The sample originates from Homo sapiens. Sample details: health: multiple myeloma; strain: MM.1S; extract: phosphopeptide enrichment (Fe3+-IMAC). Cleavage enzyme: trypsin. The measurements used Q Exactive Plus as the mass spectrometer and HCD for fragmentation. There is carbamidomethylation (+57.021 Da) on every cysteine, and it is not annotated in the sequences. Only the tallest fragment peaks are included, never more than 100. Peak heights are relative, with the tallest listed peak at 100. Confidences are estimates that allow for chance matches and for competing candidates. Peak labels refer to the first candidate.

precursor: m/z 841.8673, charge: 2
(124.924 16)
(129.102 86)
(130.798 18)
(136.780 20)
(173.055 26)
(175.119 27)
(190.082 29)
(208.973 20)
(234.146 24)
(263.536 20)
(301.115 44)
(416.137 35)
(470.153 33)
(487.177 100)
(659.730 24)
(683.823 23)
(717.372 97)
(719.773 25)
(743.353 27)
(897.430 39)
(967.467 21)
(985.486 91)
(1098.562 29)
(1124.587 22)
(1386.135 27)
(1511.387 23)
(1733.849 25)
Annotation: 234.146 y2, 717.372 y6, 173.055 b2, 301.115 b3, 416.137 b4, 487.177 b5, 129.102 y1-H2O, 985.486 y9-H3PO4, 1098.562 y10-H3PO4, 470.153 b5-NH3
Shortlist:
  DGQDAIAQS[+79.9663]PEKESK (confidence 0.99)
Calculated mass: 1681.7196 Da
Mass error: +0.3 ppm
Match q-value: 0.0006
From protein: SAFB-like transcription modulator (SLTM, Q9NWH9)
Position in protein: 281-295
Taxon: Homo sapiens
Precursor neutral mass: 1681.720 Da